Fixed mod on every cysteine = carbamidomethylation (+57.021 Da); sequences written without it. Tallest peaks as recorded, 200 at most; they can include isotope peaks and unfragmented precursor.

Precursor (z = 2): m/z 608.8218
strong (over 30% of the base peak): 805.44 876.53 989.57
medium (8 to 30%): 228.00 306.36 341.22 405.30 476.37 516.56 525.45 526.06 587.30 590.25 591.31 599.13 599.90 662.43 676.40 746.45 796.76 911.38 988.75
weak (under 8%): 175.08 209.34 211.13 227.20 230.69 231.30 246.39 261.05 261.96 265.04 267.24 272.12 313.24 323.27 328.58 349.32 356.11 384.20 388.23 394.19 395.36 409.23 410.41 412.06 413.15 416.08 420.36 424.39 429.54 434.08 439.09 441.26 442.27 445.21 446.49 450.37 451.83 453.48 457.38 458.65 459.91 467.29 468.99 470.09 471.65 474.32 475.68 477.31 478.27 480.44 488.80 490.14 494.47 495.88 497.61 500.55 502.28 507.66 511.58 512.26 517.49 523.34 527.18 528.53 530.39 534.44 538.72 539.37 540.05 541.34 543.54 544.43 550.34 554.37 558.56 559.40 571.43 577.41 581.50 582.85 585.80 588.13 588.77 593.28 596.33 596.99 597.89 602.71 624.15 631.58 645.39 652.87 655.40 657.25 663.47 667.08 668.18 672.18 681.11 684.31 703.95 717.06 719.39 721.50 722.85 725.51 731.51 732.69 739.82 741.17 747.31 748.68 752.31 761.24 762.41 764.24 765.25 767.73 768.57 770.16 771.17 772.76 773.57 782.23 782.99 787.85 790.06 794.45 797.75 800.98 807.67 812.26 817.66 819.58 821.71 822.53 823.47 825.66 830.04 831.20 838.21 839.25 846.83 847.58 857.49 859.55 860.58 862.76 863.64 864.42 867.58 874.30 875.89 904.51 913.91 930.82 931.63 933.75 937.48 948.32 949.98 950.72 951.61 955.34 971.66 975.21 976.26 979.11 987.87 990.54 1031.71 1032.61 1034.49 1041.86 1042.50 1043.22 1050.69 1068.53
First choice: VQLAEAEAVMR [high, 99%]
PTMs: none | Calculated monoisotopic mass: 1215.6282 Da | Precursor mass error: +0.7 ppm | Share of listed intensity explained: 38% | Bond coverage: 8 of 10 | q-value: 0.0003 | Protein: Bifunctional protein GlmU (glmU, A0A5D0WJR2) | Location: 235-245 | Residues the ladder does not order: V1-Q2, A6-E7
Fragment annotation: y(2) = 306.36, y(3) = 405.30, y(4) = 476.37, y(6) = 676.40, y(7) = 805.44, y(8) = 876.53, y(9) = 989.57, b(2) = 228.00, b(3) = 341.22, b(5) = 541.34, b(9) = 911.38, b(10) = 1042.50, y(5)-H2O = 587.30, b(2)-NH3 = 211.13, b(4)-NH3 = 395.36, b(5)-H2O = 523.34, a(3) = 313.24, precursor-H2O^2 = 599.90, y(4) 13C = 477.31, y(5)-H2O 13C = 588.13, y(9) 13C = 990.54

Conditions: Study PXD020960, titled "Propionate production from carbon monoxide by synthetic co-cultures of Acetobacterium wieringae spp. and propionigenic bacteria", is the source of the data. Species in the dataset: Acetobacterium wieringae and Anaerotignum neopropionicum DSM 3847. Conditions of this sample: strain: Acetobacterium wieringae strain JM + Anaerotignum neopropionicum DSM 3847; material: cell pellet; treatment: carbon monoxide with 20 mM acetate; medium: basal medium with 1 mM formate, 0.1 g/L yeast extract, 20 mM acetate, CO/N2/CO2 (50:30:20) headspace; time: day 4; extract: SDS lysate, in-gel trypsin digest; fraction: gel slice 1. The digesting enzyme was trypsin. Instrument = LTQ Orbitrap; fragmentation = CID. Fragment m/z values are accurate only to about 0.5.